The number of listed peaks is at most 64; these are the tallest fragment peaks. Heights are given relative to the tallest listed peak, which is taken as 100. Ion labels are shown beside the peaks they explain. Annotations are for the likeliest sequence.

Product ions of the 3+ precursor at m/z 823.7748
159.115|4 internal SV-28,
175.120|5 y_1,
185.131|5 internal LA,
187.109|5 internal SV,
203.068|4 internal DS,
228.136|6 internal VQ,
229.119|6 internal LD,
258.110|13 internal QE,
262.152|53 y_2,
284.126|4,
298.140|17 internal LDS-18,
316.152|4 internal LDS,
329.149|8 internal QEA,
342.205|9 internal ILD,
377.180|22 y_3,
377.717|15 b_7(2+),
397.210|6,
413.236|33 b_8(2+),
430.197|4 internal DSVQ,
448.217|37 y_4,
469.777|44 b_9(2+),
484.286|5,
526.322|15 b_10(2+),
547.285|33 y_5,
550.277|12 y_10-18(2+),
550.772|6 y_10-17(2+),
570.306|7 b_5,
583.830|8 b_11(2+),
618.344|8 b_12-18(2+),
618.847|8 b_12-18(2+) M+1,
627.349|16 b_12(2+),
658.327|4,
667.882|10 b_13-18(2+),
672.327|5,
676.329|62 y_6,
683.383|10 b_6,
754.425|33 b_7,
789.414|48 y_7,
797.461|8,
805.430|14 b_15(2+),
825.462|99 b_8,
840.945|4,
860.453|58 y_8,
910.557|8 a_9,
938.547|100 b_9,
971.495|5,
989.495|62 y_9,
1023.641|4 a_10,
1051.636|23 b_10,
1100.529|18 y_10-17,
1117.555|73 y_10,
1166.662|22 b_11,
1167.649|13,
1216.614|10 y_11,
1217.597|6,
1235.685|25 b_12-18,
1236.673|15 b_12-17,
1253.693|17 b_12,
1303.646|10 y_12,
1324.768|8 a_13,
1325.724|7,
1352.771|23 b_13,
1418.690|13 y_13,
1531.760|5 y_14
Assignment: RVQGELAAILDSVQEAIEVADSR
Match confidence: 99%
Precursor mass error: +6.3 ppm; Source protein: PAS domain S-box-containing protein (SAMN02745219_00425, A0A1M6BKA0); Order not shown by the fragments: R1-E5

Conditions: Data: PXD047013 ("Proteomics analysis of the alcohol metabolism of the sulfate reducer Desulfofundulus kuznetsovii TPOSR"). Sampled organism(s): Desulfofundulus sp. TPOSR. Recorded for this sample: strain: TPOSR (DSM 110707); genome: GCF_011393055.1; material: cells; treatment: methanol (20 mM) as electron donor; time: mid-exponential phase. Digestion of the proteins employed trypsin. MS instrument: Orbitrap Exploris 480 | fragmentation: HCD.